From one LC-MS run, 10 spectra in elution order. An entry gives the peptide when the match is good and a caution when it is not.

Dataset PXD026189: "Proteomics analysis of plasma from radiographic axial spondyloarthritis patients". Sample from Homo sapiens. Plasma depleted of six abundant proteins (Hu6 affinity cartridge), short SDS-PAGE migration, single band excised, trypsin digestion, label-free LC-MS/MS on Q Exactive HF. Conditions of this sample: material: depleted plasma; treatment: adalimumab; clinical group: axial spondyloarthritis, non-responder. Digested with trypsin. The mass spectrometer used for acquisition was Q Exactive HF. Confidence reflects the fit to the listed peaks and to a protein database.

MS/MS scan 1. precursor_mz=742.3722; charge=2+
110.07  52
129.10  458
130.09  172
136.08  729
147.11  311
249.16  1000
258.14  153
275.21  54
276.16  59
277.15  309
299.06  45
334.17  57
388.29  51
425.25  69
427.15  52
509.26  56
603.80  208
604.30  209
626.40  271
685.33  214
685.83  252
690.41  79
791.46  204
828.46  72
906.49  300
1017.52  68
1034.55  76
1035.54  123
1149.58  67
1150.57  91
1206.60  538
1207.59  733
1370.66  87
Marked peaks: 147.11: y1, 275.21: y2, 388.29: y3, 690.41: y6, 791.46: y7, 906.49: y8, 1034.55: y9, 1149.58: y10, 1206.60: y11, 603.80: y11++, 685.33: y12++, 277.15: b2, 334.17: b3, 129.10: y1-H2O, 130.09: y1-NH3, 1017.52: y9-NH3, 509.26: y9-NH3++, 249.16: a2, 136.08: Y immonium, 685.83: y12++ iso1, 1150.57: y10 iso1
Match: IYGN[Deamidated]QDTSSQLKK picked at isotope +1
Probability correct: 0.50
Other contenders: IYGNQ[Deamidated]DTSSQLKK picked at isotope +1 (prob. 0.20); IYGN[Deamidated]Q[Deamidated]DTSSQLKK (prob. 0.15)
A deamidated peptide is hard to tell from a heavier isotope of the unmodified one.

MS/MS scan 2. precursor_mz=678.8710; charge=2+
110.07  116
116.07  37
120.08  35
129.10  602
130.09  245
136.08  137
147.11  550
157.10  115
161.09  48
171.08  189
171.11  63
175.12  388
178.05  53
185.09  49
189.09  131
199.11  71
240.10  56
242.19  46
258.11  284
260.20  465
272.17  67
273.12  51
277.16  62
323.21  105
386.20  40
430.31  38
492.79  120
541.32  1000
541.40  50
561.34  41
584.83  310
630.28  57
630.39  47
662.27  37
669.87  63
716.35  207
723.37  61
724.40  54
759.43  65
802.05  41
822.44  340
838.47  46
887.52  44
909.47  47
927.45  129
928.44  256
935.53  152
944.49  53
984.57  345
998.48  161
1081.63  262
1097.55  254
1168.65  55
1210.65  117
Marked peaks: 147.11: y1, 260.20: y2, 430.31: y4, 630.39: y6, 759.43: y7, 887.52: y8, 984.57: y9, 492.79: y9++, 1081.63: y10, 541.32: y10++, 1168.65: y11, 584.83: y11++, 189.09: b2, 927.45: b9, 998.48: b10, 1097.55: b11, 1210.65: b12, 129.10: y1-H2O, 130.09: y1-NH3, 242.19: y2-H2O, 171.08: b2-H2O, 258.11: b3-H2O, 161.09: a2, 669.87: p-H2O++, 157.10: internal SP-CO, 171.11: internal AV, 185.09: internal SP, 323.21: internal PPK
Match: STSPPKQ[Deamidated]AEAVLK
Probability correct: 0.99
Precursor mass error: -1.6 ppm

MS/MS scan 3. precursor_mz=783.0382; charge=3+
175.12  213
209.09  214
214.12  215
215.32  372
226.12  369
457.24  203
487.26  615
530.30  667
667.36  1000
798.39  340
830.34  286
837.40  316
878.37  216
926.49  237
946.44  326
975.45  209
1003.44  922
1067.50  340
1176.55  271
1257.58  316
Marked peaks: 175.12: y1, 530.30: y5, 667.36: y6, 798.39: y7, 926.49: y8, 1257.58: y11, 1003.44: y17++, 1067.50: y18++, 214.12: b2, 457.24: b4, 830.34: b7
Match: VNKDDEEFIESN[Deamidated]KMHAINGR
Probability correct: 0.95
Precursor mass error: +0.7 ppm

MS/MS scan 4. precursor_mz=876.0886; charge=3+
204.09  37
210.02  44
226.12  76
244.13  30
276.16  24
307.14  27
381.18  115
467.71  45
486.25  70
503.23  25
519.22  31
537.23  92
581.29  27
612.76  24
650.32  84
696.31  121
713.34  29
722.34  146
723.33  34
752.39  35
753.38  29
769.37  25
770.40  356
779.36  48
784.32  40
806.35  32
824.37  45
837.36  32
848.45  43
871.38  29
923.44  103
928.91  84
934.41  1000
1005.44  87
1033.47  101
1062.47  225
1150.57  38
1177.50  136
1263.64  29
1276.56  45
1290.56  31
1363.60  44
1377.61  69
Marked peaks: 276.16: y2, 722.34: y6, 837.36: y7, 934.41: y8, 467.71: y8++, 1033.47: y9, 1276.56: y11, 1363.60: y12, 928.91: y17++, 770.40: b7, 1150.57: b11, 1263.64: b12, 752.39: b7-H2O, 753.38: b7-NH3, 381.18: internal PPAD, 486.25: internal KEDI
Match: GVQKEDIPPADLSDQVPDTESETR
Probability correct: 0.90
Precursor mass error: +1.3 ppm

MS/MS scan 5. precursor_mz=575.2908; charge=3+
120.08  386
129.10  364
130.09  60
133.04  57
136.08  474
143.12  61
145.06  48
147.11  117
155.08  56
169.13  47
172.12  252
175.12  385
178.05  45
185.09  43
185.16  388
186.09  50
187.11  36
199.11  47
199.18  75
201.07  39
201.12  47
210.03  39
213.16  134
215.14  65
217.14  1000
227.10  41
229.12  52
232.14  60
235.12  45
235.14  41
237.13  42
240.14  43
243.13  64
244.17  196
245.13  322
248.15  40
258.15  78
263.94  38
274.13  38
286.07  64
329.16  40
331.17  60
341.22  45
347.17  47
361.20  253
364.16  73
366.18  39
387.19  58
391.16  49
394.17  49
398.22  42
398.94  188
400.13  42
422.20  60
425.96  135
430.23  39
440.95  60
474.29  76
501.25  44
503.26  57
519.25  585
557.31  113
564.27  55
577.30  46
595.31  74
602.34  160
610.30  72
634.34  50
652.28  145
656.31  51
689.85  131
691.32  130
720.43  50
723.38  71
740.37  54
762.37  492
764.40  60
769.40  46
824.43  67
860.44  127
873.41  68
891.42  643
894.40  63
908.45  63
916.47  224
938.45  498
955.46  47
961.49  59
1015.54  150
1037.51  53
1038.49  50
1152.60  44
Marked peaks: 147.11: y1, 422.20: y3, 519.25: y4, 656.31: y5, 769.40: y6, 916.47: y7, 1015.54: y8, 1152.60: y9, 689.85: y11++, 740.37: y12++, 245.13: b2, 955.46: b8, 129.10: y1-H2O, 130.09: y1-NH3, 347.17: y2-H2O, 501.25: y4-H2O, 691.32: b6-H2O, 217.14: a2, 364.16: internal PEH, 398.22: internal FIH, 723.38: internal PEHVFI, 120.08: F immonium
Match: MLTPEHVFIHPGW[Dioxidation]K
Probability correct: 0.90
Precursor mass error: -2.7 ppm

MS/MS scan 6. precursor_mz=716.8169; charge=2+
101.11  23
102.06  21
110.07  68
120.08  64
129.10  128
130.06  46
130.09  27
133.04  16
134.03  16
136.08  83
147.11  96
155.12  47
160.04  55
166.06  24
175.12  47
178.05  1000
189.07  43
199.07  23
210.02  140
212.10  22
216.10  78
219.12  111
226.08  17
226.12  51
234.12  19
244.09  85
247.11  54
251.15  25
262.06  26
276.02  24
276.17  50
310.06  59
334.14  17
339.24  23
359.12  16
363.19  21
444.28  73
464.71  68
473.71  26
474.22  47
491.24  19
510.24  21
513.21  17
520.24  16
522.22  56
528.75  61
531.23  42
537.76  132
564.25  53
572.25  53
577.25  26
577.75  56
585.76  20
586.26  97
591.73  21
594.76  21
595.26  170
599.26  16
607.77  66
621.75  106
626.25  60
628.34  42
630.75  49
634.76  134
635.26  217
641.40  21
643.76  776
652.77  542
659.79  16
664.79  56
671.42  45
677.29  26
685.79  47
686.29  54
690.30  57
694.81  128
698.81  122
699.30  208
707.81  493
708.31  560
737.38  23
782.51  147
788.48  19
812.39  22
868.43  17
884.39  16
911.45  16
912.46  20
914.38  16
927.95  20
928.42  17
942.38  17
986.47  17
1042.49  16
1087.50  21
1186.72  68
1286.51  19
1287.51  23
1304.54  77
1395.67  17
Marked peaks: none made
Match: none found

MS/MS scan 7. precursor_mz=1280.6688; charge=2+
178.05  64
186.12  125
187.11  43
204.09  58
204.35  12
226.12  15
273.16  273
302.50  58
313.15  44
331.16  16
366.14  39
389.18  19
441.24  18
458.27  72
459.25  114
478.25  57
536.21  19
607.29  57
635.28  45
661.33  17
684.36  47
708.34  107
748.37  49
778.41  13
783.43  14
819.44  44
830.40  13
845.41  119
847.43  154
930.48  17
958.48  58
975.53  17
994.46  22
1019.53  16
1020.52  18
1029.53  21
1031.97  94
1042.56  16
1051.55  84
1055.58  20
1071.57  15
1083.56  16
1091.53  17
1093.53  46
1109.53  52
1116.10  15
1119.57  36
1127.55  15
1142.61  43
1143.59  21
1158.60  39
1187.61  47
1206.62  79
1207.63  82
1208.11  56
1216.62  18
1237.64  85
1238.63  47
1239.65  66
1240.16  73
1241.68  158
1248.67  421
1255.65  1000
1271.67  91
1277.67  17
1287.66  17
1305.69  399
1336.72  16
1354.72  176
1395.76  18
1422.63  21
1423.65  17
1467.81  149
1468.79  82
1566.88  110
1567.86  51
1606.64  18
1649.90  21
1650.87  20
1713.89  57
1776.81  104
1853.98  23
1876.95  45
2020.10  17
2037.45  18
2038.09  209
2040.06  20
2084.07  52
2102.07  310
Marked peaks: none made
Match: unknown

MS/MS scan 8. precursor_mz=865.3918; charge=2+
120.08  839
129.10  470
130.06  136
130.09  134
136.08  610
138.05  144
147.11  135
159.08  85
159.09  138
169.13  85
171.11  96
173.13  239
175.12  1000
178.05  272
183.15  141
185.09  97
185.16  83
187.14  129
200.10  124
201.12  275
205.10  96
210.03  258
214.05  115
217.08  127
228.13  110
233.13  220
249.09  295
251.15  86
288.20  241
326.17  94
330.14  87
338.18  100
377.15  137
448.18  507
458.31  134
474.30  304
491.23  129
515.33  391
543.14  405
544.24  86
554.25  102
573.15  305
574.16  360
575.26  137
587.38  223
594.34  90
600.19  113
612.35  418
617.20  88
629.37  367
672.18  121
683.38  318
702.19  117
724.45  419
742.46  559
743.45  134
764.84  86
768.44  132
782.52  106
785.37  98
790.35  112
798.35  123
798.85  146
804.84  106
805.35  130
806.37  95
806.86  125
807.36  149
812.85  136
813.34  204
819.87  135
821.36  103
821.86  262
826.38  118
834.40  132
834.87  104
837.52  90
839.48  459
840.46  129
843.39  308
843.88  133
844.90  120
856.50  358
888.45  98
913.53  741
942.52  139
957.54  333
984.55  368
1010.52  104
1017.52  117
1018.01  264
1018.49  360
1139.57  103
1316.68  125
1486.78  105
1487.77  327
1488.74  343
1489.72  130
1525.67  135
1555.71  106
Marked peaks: 175.12: y1, 288.20: y2, 458.31: y4, 515.33: y5, 629.37: y6, 742.46: y7, 856.50: y8, 957.54: y9, 1525.67: y14, 205.10: b2, 573.15: b5, 702.19: b6, 612.35: y6-NH3, 839.48: y8-NH3, 228.13: internal GGL, 120.08: F immonium
Match: GFSLDEATNLNGGLLR and an iron(III) ion in place of three protons (+52.911 Da), position not fixed by the fragments
Probability correct: 0.90

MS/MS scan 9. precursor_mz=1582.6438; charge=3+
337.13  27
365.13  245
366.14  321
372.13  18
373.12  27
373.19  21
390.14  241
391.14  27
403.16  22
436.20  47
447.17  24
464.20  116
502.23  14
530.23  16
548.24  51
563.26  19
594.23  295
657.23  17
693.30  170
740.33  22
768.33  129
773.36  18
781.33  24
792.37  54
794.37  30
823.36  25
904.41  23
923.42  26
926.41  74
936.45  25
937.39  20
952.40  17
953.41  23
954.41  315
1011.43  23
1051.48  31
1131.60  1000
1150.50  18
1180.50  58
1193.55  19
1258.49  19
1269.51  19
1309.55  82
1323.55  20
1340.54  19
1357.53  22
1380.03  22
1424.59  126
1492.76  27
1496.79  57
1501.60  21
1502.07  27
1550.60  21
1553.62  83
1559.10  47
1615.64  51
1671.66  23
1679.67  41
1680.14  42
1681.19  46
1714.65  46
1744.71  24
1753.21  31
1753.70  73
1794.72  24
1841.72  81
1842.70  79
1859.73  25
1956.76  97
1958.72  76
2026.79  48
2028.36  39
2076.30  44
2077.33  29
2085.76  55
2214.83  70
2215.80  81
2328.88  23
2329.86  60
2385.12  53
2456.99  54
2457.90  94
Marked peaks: 390.14: y3, 447.17: y4, 594.23: y5, 693.30: y6, 792.37: y7, 923.42: y8, 403.16: b3, 502.23: b4, 768.33: b6, 954.41: b7, 1051.48: b8, 1180.50: b9, 1309.55: b10, 1424.59: b11, 1553.62: b12, 1841.72: b14, 1956.76: b15, 2085.76: b16, 2214.83: b17, 2329.86: b18, 2457.90: b19, 1357.53: b21++, 1501.60: b23++, 1559.10: b24++, 1615.64: b25++, 1679.67: b27++, 1753.21: b28++, 2026.79: b33++, 372.13: y3-H2O, 373.12: y3-NH3, 1550.60: b24-NH3++, 1744.71: b28-NH3++, 1794.72: b29-H2O++, 1859.73: b30-NH3++, 365.13: internal FGC[Carbamidomethyl], 464.20: internal VFGC[Carbamidomethyl]
Match: DTWVEHWPEEDEC[Carbamidomethyl]QDEEN[Deamidated]QKQC[Carbamidomethyl]QDLGAFTESMVVFGC[Carbamidomethyl]PN picked at isotope +1
Probability correct: 0.90

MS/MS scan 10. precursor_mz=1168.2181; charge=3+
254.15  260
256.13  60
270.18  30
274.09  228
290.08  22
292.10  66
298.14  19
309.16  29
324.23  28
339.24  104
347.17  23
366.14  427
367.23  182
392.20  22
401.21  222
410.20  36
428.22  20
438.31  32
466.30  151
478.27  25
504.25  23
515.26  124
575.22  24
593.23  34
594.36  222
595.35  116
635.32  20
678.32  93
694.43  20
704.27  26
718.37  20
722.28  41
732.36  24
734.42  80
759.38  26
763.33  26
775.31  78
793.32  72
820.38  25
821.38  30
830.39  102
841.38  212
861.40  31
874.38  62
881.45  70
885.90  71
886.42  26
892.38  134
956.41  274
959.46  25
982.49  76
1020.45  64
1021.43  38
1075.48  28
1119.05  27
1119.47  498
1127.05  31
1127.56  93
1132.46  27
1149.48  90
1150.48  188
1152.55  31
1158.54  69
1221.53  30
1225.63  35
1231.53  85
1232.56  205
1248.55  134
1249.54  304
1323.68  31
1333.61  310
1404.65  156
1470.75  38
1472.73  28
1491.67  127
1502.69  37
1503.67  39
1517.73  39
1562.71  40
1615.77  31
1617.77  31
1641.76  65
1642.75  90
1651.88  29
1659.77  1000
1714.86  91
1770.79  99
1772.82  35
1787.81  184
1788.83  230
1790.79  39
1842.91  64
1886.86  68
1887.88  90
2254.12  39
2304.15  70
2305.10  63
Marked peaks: 401.21: y3, 515.26: y4, 678.32: y5, 841.38: y6, 956.41: y7, 1119.47: y8, 1232.56: y9, 1333.61: y10, 1404.65: y11, 1491.67: y12, 1562.71: y13, 1659.77: y14, 830.39: y14++, 1788.83: y15, 1887.88: y16, 2254.12: y20, 1127.56: y20++, 290.08: b2, 593.23: b5, 722.28: b6, 793.32: b7, 892.38: b8, 1021.43: b9, 1150.48: b10, 1249.54: b11, 1502.69: b14, 1615.77: b15, 1714.86: b16, 1641.76: y14-H2O, 1642.75: y14-NH3, 821.38: y14-H2O++, 1770.79: y15-H2O, 885.90: y15-H2O++, 1119.05: y20-NH3++, 575.22: b5-H2O, 704.27: b6-H2O, 775.31: b7-H2O, 874.38: b8-H2O, 1132.46: b10-H2O, 1231.53: b11-H2O, 254.15: internal PVG, 256.13: internal PAS, 270.18: internal VGL, 298.14: internal Q[Deamidated]PA, 367.23: internal PVGL, 428.22: internal PASAT
Match: EC[Carbamidomethyl]VGFEAVQ[Deamidated]EVPVGLVQ[Deamidated]PASATLYDYYNPER
Probability correct: 0.75
Other contenders: EC[Carbamidomethyl]VGFEAVQ[Deamidated]EVPVGLVQPASATLYDYYNPER picked at isotope +1 (prob. 0.20)
A deamidated peptide is hard to tell from a heavier isotope of the unmodified one.